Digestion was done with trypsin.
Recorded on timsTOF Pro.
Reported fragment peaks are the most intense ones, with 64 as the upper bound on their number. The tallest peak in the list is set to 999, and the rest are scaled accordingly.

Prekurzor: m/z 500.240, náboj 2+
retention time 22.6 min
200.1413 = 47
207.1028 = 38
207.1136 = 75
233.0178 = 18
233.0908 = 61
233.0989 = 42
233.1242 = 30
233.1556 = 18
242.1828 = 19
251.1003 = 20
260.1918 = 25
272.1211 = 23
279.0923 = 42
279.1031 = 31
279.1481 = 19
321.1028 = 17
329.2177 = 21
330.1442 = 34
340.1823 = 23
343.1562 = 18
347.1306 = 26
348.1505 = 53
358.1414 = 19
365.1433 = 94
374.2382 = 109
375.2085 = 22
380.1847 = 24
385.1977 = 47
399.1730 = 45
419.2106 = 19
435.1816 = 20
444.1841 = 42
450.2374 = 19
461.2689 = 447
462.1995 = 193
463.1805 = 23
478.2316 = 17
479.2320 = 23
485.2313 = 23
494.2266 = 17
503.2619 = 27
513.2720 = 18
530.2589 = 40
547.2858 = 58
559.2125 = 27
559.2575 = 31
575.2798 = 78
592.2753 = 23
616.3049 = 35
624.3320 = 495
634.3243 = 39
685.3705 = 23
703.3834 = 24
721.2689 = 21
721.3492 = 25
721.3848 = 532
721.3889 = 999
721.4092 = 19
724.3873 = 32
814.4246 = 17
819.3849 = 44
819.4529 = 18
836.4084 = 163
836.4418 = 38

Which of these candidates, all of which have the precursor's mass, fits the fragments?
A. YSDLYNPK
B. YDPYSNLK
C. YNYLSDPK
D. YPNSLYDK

YDPYSNLK, candidate B.

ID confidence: 99%
Assignments:
260.1918 → y2
374.2382 → y3
461.2689 → y4
624.3320 → y5
721.3889 → y6
836.4084 → y7
279.0923 → b2
242.1828 → y2-H2O
819.3849 → y7-NH3
358.1414 → b3-H2O
251.1003 → a2
348.1505 → a3
347.1306 → internal-YSN-H2O
365.1433 → internal-YSN
463.1805 → internal-DPYS
575.2798 → internal-PYSNL